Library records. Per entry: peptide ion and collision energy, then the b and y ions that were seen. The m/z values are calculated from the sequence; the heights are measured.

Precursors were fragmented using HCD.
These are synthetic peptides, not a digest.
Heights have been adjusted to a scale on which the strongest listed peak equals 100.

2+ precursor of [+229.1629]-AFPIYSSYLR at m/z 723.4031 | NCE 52
175.119	55	y1
288.203	7	y2
301.207	100	b1
448.276	78	b2
451.266	2	y3
538.298	3	y4
545.328	9	b3
625.330	3	y5
658.413	15	b4
788.394	2	y6
821.476	2	b5
998.531	2	y8

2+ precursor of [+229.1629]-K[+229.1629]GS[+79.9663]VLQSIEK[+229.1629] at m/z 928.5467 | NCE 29
376.276	100	y1
505.318	52	y2
587.428	51	b1
618.402	21	y3
644.450	21	b2
705.434	48	y4
833.493	28	y5
946.577	27	y6
1023.600	15	b5
1045.646	34	y7
1151.659	15	b6
1480.818	13	b9

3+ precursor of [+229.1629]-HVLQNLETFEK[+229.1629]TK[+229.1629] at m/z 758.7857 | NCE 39
290.194	2	b3^2
354.224	11	b4^2
367.229	100	b1
376.276	46	y1
411.245	23	b5^2
417.794	18	y3^2
466.298	68	b2
467.787	6	b6^2
477.323	25	y2
482.316	7	y4^2
532.309	3	b7^2
555.850	8	y5^2
579.382	32	b3
606.374	18	y6^2
670.895	9	y7^2
707.440	21	b4
727.437	10	y8^2
784.458	13	y9^2
821.483	19	b5
834.581	13	y3
848.488	8	y10^2
899.517	5	b11^2
905.030	18	y11^2
934.567	8	b6
954.564	11	y12^2
1063.610	6	b7
1110.692	6	y5
1164.657	3	b8
1211.740	11	y6
1340.783	6	y7
1453.867	3	y8

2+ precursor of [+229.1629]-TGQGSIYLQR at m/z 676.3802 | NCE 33
175.119	100	y1
303.178	11	y2
331.218	40	b1
388.239	16	b2
416.262	8	y3
516.298	23	b3
573.319	11	b4
579.325	10	y4
660.351	46	b5
692.409	6	y5
773.435	78	b6
779.441	5	y6
836.462	21	y7
936.499	52	b7
964.521	5	y8
1021.543	30	y9
1049.583	27	b8
1177.641	16	b9

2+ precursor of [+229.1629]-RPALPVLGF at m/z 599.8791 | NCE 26
166.086	12	y1
223.108	17	y2
334.226	3	b4^2
336.192	10	y3
382.753	11	b5^2
386.271	7	b1
432.287	37	b6^2
488.829	100	b7^2
517.340	59	b8^2
532.313	13	y5
554.361	2	b3
667.445	20	b4
813.487	4	y8
863.566	39	b6
976.651	24	b7
1033.672	8	b8

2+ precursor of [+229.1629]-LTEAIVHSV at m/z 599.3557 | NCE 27
205.118	5	y2
342.177	54	y3
343.254	4	b1
441.246	11	y4
444.302	1	b2
497.300	100	b7^2
540.816	77	b8^2
554.330	1	y5
573.345	5	b3
625.367	2	y6
644.382	12	b4
757.466	42	b5
855.457	2	y8
856.534	88	b6
993.593	2	b7

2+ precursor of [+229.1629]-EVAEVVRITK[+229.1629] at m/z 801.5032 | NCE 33
359.213	99	b1
376.276	51	y1
458.281	61	b2
472.826	27	y6^2
477.323	28	y2
529.318	28	b3
590.407	25	y3
613.869	17	b9^2
622.400	100	y9^2
658.361	52	b4
746.509	17	y4
757.429	30	b5
845.577	18	y5
856.498	13	b6
944.645	32	y6
1073.688	20	y7
1144.725	50	y8
1243.794	53	y9

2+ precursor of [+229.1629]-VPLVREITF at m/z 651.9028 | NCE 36
166.086	3	y1
267.134	5	y2
329.239	36	b1
397.776	4	b5^2
462.297	5	b6^2
518.839	3	b7^2
539.375	11	b3
569.363	5	b8^2
638.444	7	b4
665.362	2	y5
764.430	3	y6
877.514	2	y7
974.567	100	y8

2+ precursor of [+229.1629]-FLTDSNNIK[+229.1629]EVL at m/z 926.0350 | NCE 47
231.170	15	y2
377.239	100	b1
490.323	34	b2
591.370	13	b3
706.397	42	b4
717.471	9	y4
746.432	1	b9^2
793.429	9	b5
830.555	2	y5
907.472	13	b6
1021.515	15	b7
1134.599	3	b8